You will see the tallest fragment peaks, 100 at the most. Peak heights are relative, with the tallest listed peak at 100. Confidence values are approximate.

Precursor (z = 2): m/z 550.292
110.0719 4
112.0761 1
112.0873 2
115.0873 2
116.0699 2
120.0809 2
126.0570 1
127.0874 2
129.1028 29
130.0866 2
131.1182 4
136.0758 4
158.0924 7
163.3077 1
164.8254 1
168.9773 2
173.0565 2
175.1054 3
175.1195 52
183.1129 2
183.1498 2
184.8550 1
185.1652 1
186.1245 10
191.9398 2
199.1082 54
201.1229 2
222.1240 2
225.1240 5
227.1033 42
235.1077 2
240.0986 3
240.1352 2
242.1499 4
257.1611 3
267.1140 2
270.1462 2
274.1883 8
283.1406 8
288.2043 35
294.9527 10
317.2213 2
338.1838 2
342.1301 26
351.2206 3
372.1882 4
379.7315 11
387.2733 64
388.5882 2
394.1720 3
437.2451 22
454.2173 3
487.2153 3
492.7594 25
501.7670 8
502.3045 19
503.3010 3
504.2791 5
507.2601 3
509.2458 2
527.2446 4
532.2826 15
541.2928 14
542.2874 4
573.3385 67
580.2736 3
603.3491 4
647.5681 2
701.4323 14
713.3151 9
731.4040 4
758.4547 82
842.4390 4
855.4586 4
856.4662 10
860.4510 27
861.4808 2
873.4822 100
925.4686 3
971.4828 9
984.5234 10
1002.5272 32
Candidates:
1. PEDGKADIVR [99%]
Formula: C46H78N14O17
Theoretical neutral mass: 1098.5669 Da
Bonds covered: 9 of 9
From protein: Dehydrodolichyl diphosphate synthase complex subunit NUS1 (NUS1, Q96E22)
Precursor neutral mass: 1098.569 Da
Order taken from the database: none
Peak annotations: imm R-NH3 at 112.0873 | y1-NH3+ at 158.0924 | int. DG at 173.0565 | y1+ at 175.1195 | int. GK at 186.1245 | a2+ at 199.1082 | b2+ at 227.1033 | y2-NH3+ at 257.1611 | y2+ at 274.1883 | b3+ at 342.1301 | y6++ at 351.2206 | int. DGKA at 372.1882 | y7++ at 379.7315 | y3+ at 387.2733 | y8++ at 437.2451 | y9-H2O++ at 492.7594 | y9++ at 501.7670 | y4+ at 502.3045 | b5+ at 527.2446 | precursor-H2O++ at 541.2928 | y5+ at 573.3385 | b6-H2O+ at 580.2736 | y6+ at 701.4323 | b7+ at 713.3151 | y7+ at 758.4547 | y8+ at 873.4822 | b9+ at 925.4686 | y9-H2O+ at 984.5234 | y9+ at 1002.5272

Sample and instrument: Sample organism: Homo sapiens. Fragmentation: HCD.